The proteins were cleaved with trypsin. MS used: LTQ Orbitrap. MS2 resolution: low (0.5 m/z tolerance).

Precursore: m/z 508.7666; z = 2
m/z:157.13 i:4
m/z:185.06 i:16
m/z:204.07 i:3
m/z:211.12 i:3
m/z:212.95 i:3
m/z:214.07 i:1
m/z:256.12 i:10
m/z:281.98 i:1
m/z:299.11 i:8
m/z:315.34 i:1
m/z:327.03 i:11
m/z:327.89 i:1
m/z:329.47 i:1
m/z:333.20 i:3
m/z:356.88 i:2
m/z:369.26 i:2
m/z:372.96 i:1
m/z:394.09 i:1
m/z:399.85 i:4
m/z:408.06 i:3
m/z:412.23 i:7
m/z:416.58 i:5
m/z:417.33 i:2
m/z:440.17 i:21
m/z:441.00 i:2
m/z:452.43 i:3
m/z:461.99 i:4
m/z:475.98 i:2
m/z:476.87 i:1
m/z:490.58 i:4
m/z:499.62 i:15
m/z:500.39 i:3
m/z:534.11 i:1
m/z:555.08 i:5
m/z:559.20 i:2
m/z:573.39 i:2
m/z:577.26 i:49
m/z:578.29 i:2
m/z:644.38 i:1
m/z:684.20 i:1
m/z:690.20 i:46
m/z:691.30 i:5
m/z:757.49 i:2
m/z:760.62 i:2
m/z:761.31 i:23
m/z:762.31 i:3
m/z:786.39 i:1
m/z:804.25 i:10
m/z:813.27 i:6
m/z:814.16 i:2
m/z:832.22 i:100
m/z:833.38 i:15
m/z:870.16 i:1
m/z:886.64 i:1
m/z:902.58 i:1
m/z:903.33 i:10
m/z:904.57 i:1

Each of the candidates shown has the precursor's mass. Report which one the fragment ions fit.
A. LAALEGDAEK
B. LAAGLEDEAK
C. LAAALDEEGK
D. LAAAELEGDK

Answer: C
b and y ions matched in the spectrum: 11 for A, 10 for B, 18 for C and 10 for D.

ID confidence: near certain
Fragment ions:
832.22,y8
577.26,y5
690.20,y6
761.31,y7
440.17,b5
185.06,b2
833.38,y8 13C
499.62,precursor-H2O²⁺
327.03,b4
256.12,b3
903.33,y9
299.11,a4
412.23,a5
813.27,b8
416.58,y8²⁺
691.30,y6 13C
555.08,b6
461.99,y4
157.13,a2
333.20,y3
204.07,y2
762.31,y7 13C
441.00,b5 13C
814.16,b8 13C
578.29,y5 13C